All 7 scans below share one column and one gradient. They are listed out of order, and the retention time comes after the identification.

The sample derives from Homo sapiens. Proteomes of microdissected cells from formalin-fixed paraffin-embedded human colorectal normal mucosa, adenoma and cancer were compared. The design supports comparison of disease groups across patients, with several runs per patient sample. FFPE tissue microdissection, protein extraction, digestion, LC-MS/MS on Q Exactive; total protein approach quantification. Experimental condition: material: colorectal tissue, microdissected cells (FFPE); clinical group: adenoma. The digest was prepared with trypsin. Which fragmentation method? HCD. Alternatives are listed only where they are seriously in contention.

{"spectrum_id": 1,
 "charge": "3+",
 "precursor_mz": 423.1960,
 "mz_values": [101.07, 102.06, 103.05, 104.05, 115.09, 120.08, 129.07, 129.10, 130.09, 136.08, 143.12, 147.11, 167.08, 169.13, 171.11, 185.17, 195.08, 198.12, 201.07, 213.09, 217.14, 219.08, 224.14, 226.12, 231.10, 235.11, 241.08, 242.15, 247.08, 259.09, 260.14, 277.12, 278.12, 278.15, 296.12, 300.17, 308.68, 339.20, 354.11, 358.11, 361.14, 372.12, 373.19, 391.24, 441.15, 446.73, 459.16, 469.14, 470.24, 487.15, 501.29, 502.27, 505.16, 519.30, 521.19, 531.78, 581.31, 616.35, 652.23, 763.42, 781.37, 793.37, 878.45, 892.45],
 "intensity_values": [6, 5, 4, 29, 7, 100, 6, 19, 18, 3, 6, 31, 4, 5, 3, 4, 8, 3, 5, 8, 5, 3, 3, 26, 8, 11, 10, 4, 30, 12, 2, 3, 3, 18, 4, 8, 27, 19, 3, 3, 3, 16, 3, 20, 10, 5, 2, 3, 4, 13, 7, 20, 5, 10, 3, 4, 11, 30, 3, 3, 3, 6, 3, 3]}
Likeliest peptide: EEMDFPQLMK
Confidence in the match: secure, 99%
Peak assignments:
| m/z | ion |
|---|---|
| 120.08 | F immonium |
| 147.11 | y1 |
| 616.35 | y5 |
| 247.08 | int MD |
| 104.05 | M immonium |
| 308.68 | y5²⁺ |
| 226.12 | int PQ |
| 502.27 | y4-NH3 |
| 391.24 | y3 |
| 129.10 | y1-H2O |
| 339.20 | int PQL |
| 278.15 | y2 |
| 130.09 | y1-NH3 |
| 372.12 | b3-H2O |
| 487.15 | b4-H2O |
| 259.09 | b2 |
| 241.08 | b2-H2O |
| 519.30 | y4 |
| 300.17 | y5-NH3²⁺ |
| 231.10 | a2 |
| 501.29 | y4-H2O |
| 101.07 | Q immonium |
| 505.16 | b4 |
| 102.06 | a1 |
| 470.24 | int PQLM |
| 242.15 | int QL |
| 763.42 | y6 |
| 219.08 | int MD-CO |
| 652.23 | b5 |
| 373.19 | int FPQ |
| 878.45 | y7 |
| 198.12 | int PQ-CO |
| 260.14 | y2-H2O |
Recorded at 145.3 min

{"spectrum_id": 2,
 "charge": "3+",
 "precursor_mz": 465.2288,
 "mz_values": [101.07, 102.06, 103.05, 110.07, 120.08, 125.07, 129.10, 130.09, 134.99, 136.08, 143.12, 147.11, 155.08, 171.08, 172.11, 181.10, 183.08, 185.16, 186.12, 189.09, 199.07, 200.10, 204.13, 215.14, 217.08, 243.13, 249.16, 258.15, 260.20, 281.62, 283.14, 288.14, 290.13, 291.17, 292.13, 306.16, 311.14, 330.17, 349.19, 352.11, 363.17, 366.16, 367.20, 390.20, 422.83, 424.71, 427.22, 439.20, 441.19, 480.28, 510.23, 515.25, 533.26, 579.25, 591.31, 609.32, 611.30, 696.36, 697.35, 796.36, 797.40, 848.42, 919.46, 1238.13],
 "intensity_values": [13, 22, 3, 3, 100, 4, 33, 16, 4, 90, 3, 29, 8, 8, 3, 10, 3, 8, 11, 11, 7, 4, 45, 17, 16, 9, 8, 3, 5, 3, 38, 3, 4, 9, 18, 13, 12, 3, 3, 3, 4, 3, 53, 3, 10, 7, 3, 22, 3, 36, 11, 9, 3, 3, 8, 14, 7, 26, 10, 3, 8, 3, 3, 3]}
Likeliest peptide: FYQASTSELYGK
Confidence in the match: secure, 99%
Peak assignments:
| m/z | ion |
|---|---|
| 120.08 | F immonium |
| 136.08 | Y immonium |
| 367.20 | y3 |
| 204.13 | y2 |
| 283.14 | a2 |
| 480.28 | y4 |
| 129.10 | y1-H2O |
| 147.11 | y1 |
| 696.36 | y6 |
| 102.06 | E immonium |
| 439.20 | b3 |
| 292.13 | int YQ |
| 215.14 | int EL-CO |
| 130.09 | y1-NH3 |
| 217.08 | int SE |
| 609.32 | y5 |
| 101.07 | Q immonium |
| 311.14 | b2 |
| 189.09 | int ST |
| 510.23 | b4 |
| 186.12 | y2-H2O |
| 243.13 | int EL |
| 591.31 | y5-H2O |
| 797.40 | y7 |
| 171.08 | int ST-H2O |
| 199.07 | int SE-H2O |
| 363.17 | int YQA |
| 200.10 | int QA |
| 349.19 | y3-H2O |
| 579.25 | b5-H2O |
| 533.26 | y10-H2O²⁺ |
| 390.20 | y7-H2O²⁺ |
| 330.17 | int SEL |
| 172.11 | int QA-CO |
Recorded at 95.9 min

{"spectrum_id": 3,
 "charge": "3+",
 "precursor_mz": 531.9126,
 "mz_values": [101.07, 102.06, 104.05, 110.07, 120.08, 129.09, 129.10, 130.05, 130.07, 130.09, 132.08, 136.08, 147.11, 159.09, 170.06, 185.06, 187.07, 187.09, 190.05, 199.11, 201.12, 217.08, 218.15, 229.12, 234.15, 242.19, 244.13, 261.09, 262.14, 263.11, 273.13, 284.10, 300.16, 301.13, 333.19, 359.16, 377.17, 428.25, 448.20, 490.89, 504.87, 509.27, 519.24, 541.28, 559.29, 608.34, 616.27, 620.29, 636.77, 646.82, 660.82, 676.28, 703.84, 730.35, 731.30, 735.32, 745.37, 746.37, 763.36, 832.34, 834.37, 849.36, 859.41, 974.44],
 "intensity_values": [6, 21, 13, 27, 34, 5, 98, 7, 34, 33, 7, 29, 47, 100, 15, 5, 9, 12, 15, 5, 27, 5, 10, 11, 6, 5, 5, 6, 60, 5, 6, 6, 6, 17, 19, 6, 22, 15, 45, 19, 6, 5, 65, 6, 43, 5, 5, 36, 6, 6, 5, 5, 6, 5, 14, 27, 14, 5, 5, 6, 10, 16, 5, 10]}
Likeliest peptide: KLGEMWNN[+0.9840]TAADDK
Confidence in the match: secure, 99%
Peak assignments:
| m/z | ion |
|---|---|
| 159.09 | W immonium |
| 129.10 | y1-H2O |
| 519.24 | y5 |
| 262.14 | y2 |
| 147.11 | y1 |
| 448.20 | y4 |
| 559.29 | b5 |
| 620.29 | y6 |
| 130.09 | y1-NH3 |
| 735.32 | y7 |
| 377.17 | y3 |
| 102.06 | E immonium |
| 301.13 | int WN |
| 849.36 | y8 |
| 428.25 | b4 |
| 745.37 | b6 |
| 104.05 | M immonium |
| 974.44 | b8 |
| 187.07 | int GE |
| 273.13 | int WN-CO |
| 359.16 | y3-H2O |
| 300.16 | int LGE |
| 261.09 | int EM |
| 541.28 | b5-H2O |
| 217.08 | int N[+0.9840]T |
| 242.19 | b2 |
| 244.13 | y2-H2O |
Recorded at 88.9 min

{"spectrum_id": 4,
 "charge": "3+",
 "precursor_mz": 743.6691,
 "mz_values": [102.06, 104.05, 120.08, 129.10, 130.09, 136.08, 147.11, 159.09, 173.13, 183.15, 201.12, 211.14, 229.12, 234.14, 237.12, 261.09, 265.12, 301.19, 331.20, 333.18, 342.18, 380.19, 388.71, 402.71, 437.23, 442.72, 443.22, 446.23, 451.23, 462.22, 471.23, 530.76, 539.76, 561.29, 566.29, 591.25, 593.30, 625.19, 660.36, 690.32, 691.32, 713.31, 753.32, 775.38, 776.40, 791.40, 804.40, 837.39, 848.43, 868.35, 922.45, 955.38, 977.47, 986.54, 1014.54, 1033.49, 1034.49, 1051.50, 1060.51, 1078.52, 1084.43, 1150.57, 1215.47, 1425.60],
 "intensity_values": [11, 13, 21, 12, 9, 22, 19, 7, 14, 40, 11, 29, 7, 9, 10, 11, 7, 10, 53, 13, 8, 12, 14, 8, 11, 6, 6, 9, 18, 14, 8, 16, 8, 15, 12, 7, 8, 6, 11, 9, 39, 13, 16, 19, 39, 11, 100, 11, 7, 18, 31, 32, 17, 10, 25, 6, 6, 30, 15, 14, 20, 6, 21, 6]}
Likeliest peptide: YREANGLPIMESN[+0.9840]C[+57.0215]FDPSK
Confidence in the match: secure, 99%
Peak assignments:
| m/z | ion |
|---|---|
| 804.40 | b7 |
| 331.20 | y3 |
| 183.15 | int LP-CO |
| 691.32 | b6 |
| 776.40 | a7 |
| 955.38 | y8 |
| 211.14 | int LP |
| 1014.54 | b9 |
| 136.08 | Y immonium |
| 120.08 | F immonium |
| 1215.47 | y10 |
| 1084.43 | y9 |
| 147.11 | y1 |
| 868.35 | y7 |
| 451.23 | b8²⁺ |
| 753.32 | y6 |
| 104.05 | M immonium |
| 713.31 | y12²⁺ |
| 129.10 | y1-H2O |
| 102.06 | E immonium |
| 261.09 | int ME |
| 986.54 | a9 |
| 234.14 | y2 |
| 446.23 | y4 |
| 130.09 | y1-NH3 |
| 593.30 | y5 |
| 471.23 | int REAN |
| 342.18 | int PIM |
| 402.71 | b7²⁺ |
| 443.22 | b8-NH3²⁺ M+1 |
| 1425.60 | y12 |
| 442.72 | b8-NH3²⁺ |
Recorded at 134.5 min

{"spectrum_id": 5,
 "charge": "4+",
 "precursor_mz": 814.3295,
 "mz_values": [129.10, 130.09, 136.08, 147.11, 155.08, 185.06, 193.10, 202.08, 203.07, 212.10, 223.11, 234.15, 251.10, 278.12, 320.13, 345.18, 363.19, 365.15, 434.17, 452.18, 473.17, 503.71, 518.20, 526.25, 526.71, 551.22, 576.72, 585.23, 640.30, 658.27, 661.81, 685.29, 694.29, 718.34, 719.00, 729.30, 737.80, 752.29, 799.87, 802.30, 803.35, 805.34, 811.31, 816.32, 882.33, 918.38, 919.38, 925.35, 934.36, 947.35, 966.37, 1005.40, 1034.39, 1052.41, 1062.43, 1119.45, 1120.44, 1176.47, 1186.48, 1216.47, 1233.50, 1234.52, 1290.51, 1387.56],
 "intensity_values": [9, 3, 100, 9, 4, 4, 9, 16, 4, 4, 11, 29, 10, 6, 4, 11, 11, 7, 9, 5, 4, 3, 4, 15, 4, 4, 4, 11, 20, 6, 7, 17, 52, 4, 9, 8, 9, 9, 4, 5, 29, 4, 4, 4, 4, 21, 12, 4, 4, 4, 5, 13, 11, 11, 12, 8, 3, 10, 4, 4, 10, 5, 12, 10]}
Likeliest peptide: GYN[+0.9840]HGQGSYSYSNSYNSPGGGGGSDYNYESK
Confidence in the match: probable, 95%
Peak assignments:
| m/z | ion |
|---|---|
| 136.08 | Y immonium |
| 694.29 | y14²⁺ |
| 803.35 | y6 |
| 234.15 | y2 |
| 918.38 | y7 |
| 640.30 | y5 |
| 685.29 | y14-H2O²⁺ |
| 202.08 | int SN |
| 526.25 | y4 |
| 1005.40 | y8 |
| 1062.43 | y9 |
| 1290.51 | y13 |
| 345.18 | y3-H2O |
| 1034.39 | b10-H2O |
| 1052.41 | b10 |
| 223.11 | int SY-CO |
| 363.19 | y3 |
| 1176.47 | y11 |
| 1387.56 | y14 |
| 251.10 | int SY |
| 1233.50 | y12 |
| 752.29 | b14²⁺ |
| 147.11 | y1 |
| 129.10 | y1-H2O |
| 737.80 | y15²⁺ |
| 193.10 | a2 |
| 1119.45 | y10 |
| 729.30 | y15-NH3²⁺ |
| 658.27 | b6 |
| 802.30 | b8 |
| 551.22 | y10-H2O²⁺ |
| 203.07 | int SD |
| 934.36 | b17²⁺ |
| 473.17 | b4 |
| 1216.47 | y12-NH3 |
| 947.35 | b9-H2O |
| 925.35 | b17-H2O²⁺ |
| 212.10 | int PGG |
| 185.06 | int SD-H2O |
| 155.08 | int PG |
| 882.33 | b16-NH3²⁺ |
| 526.71 | b10²⁺ |
| 518.20 | b10-NH3²⁺ |
| 130.09 | y1-NH3 |
Recorded at 89.5 min

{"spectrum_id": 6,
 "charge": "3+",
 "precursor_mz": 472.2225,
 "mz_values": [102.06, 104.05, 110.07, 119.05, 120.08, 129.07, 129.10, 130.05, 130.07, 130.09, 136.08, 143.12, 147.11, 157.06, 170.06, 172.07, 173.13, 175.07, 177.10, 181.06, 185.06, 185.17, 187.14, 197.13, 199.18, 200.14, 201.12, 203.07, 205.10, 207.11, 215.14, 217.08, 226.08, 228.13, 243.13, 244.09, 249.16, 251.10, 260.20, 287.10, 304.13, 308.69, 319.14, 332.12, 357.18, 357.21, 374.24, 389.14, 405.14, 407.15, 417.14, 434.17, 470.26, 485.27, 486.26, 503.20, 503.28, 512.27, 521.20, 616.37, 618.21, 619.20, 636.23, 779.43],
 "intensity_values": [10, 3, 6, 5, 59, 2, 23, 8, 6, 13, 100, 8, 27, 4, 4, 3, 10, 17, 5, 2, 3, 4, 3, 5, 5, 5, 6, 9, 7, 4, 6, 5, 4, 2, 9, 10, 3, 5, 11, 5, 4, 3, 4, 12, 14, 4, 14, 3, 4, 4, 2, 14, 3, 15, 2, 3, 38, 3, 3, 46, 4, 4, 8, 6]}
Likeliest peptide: DSFGNDYIENLK
Confidence in the match: secure, 99%
Peak assignments:
| m/z | ion |
|---|---|
| 136.08 | Y immonium |
| 120.08 | F immonium |
| 616.37 | y5 |
| 503.28 | y4 |
| 147.11 | y1 |
| 129.10 | y1-H2O |
| 175.07 | a2 |
| 485.27 | y4-H2O |
| 357.18 | int IEN |
| 374.24 | y3 |
| 434.17 | int FGND |
| 130.09 | y1-NH3 |
| 332.12 | b3-H2O |
| 260.20 | y2 |
| 244.09 | int EN |
| 102.06 | E immonium |
| 203.07 | b2 |
| 243.13 | int IE |
| 636.23 | b6 |
| 205.10 | int FG |
| 215.14 | int IE-CO |
| 779.43 | y6 |
| 287.10 | int GND |
| 200.14 | int NL-CO |
| 177.10 | int FG-CO |
| 226.08 | int EN-H2O |
| 619.20 | b6-NH3 |
| 357.21 | y3-NH3 |
| 319.14 | int FGN |
| 618.21 | b6-H2O |
| 407.15 | b4 |
| 389.14 | b4-H2O |
| 185.06 | b2-H2O |
| 521.20 | b5 |
| 308.69 | y5²⁺ |
| 172.07 | int GN |
| 470.26 | int IENL |
| 228.13 | int NL |
Recorded at 133.0 min

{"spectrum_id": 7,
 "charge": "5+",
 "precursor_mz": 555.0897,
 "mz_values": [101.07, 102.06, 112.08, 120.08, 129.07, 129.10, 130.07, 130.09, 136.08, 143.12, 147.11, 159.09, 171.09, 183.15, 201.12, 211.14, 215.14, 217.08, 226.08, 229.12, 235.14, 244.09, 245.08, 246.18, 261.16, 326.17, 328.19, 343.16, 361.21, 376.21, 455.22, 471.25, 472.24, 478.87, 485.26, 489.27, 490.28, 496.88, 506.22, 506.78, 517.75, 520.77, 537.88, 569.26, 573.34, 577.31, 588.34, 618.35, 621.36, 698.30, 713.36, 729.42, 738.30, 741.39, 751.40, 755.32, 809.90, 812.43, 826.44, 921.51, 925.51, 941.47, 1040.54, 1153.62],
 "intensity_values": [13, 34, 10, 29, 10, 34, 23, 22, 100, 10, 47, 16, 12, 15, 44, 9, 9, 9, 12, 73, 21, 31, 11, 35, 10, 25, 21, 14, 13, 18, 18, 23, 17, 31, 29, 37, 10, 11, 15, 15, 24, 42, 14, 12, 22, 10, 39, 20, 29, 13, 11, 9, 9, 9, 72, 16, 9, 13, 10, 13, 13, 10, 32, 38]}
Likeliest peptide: VEVVEERQAIPLDENEGIYVQDVK
Confidence in the match: secure, 99%
Peak assignments:
| m/z | ion |
|---|---|
| 136.08 | Y immonium |
| 229.12 | b2 |
| 751.40 | y6 |
| 147.11 | y1 |
| 201.12 | a2 |
| 520.77 | b9²⁺ |
| 588.34 | y5 |
| 1153.62 | b10 |
| 489.27 | y4 |
| 246.18 | y2 |
| 129.10 | y1-H2O |
| 102.06 | E immonium |
| 1040.54 | b9 |
| 244.09 | int EN |
| 485.26 | b8²⁺ |
| 326.17 | int PLD |
| 471.25 | y4-H2O |
| 130.09 | y1-NH3 |
| 328.19 | b3 |
| 376.21 | y6²⁺ |
| 455.22 | int PLDE |
| 472.24 | y4-NH3 |
| 183.15 | int IP-CO |
| 506.22 | int YVQD |
| 343.16 | int VQD |
| 921.51 | y8 |
| 698.30 | int PLDENE |
| 101.07 | Q immonium |
| 361.21 | y3 |
| 569.26 | int PLDEN |
| 226.08 | int EN-H2O |
| 245.08 | int DE |
| 577.31 | b10²⁺ |
| 809.90 | y14²⁺ |
| 211.14 | int IP |
| 217.08 | int DE-CO |
Recorded at 147.6 min